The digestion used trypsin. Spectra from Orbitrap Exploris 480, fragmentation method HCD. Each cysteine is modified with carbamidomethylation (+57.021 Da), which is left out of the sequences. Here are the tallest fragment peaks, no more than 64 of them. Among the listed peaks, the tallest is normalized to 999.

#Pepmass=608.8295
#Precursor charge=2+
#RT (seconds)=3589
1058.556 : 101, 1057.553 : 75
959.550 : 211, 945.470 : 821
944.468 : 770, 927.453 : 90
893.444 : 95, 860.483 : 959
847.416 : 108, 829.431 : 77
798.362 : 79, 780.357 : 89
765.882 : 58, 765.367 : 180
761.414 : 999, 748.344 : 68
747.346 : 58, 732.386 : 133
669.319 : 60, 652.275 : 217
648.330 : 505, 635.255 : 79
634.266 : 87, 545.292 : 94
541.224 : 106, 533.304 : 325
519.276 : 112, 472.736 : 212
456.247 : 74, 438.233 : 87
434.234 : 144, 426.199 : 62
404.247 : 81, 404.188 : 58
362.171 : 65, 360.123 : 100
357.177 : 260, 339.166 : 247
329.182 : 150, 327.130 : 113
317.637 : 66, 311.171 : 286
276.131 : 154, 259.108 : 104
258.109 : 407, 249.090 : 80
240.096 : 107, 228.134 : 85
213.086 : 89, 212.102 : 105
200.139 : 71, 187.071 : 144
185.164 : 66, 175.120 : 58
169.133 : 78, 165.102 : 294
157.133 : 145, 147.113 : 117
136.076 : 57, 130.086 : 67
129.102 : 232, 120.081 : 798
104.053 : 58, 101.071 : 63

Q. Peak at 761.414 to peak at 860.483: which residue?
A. The difference is 99.069, which corresponds to valine (V), residue mass 99.068.

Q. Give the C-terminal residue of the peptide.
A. Arginine [R].

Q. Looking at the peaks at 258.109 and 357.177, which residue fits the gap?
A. A gap of 99.068 fits valine (V), residue mass 99.068.

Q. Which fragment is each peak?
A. 175.12 -> y1, 187.07 -> b2, 228.13 -> internal-GAV, 240.10 -> b3-H2O, 258.11 -> b3, 329.18 -> a4, 339.17 -> b4-H2O, 357.18 -> b4, 434.23 -> y4, 438.23 -> b5-H2O, 456.25 -> b5, 533.30 -> y5, 648.33 -> y6, 761.41 -> y7, 860.48 -> y8, 959.55 -> y9

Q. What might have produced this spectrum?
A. EGAVVIDVGTTR (confidence 99%)
Likely interfering peptide: FQQTM[+15.9949]ILPDNVDKEK [z=3] - 147.11 -> y1, 404.25 -> y3, 519.28 -> y4, 652.28 -> b5, 732.39 -> y6, 847.42 -> y7, 944.47 -> y8, 1057.55 -> y9